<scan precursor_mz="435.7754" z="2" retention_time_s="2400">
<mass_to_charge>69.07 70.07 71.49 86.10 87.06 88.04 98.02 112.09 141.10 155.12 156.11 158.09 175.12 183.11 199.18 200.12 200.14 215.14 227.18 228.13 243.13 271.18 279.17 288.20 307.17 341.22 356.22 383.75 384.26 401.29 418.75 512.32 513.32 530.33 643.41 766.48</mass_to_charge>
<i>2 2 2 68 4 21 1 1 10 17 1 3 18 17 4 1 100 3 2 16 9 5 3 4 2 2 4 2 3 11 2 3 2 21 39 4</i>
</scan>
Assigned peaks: 86.10 is immonium L/I; 87.06 is a1; 112.09 is immonium R-NH3; 158.09 is y1-NH3; 175.12 is y1; 199.18 is internal II-CO; 200.14 is a2; 215.14 is internal IE-CO; 227.18 is internal II; 228.13 is b2; 243.13 is internal IE; 271.18 is y2-NH3; 288.20 is y2; 341.22 is b3; 356.22 is internal IIE; 384.26 is y3-NH3; 401.29 is y3; 512.32 is y4-H2O; 530.33 is y4; 643.41 is y5
Best candidate: NIIELLR (confidence 0.95)
Modifications: none
Chemical formula: C39H71N11O11
Monoisotopic mass: 869.5335 Da
Mass error: +3.2 ppm
Explained intensity: 78%
Backbone bonds with an ion: 5 of 6
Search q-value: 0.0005
Neutral mass: 869.536 Da
Stretches of unproven order: N1-I2

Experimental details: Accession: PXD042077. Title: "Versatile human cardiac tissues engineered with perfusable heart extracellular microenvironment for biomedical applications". The origin of the sample is Sus scrofa domesticus. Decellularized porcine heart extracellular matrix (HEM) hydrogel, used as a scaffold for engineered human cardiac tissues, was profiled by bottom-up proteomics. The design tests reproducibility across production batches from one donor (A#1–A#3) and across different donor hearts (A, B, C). Experimental condition: material: decellularized heart extracellular matrix hydrogel. The digestion used trypsin. The peptide ions were fragmented by HCD; the mass spectrometer was Q Exactive HF.